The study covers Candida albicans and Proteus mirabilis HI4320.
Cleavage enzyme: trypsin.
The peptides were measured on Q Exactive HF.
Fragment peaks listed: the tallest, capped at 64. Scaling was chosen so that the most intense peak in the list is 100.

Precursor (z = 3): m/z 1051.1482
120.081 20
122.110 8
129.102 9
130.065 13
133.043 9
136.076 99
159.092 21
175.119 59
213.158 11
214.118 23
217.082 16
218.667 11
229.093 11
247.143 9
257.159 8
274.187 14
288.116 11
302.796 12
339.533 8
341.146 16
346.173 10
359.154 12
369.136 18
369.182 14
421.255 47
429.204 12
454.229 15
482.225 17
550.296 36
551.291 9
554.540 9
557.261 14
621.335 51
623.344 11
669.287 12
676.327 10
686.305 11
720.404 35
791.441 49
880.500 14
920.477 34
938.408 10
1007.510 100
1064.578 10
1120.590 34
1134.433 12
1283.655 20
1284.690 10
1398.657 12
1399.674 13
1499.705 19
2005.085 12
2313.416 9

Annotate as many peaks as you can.
- y1, 175.119
- y2, 274.187
- y3, 421.255
- y4, 550.296
- y5, 621.335
- y6, 720.404
- y7, 791.441
- y8, 920.477
- y9, 1007.510
- y10, 1120.590
- y11, 1283.655
- b2, 214.118
- b4, 429.204
- b5, 557.261
- b6, 686.305
- y2-NH3, 257.159
- b6-NH3, 669.287
- int(TD), 217.082
- int(NN), 229.093
- int(FV), 247.143
- int(SEA), 288.116
- int(TQE-H2O), 341.146
- int(TQE), 359.154
- Imm-F, 120.081
- Imm-C(cam), 133.043
- Imm-Y, 136.076
- Imm-W, 159.092

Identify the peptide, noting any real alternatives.
VNNTQETWC[Carbamidomethyl]YADGLTDYLSEAVAEFVR
Est. probability: 99%
Lower-ranked matches: nothing close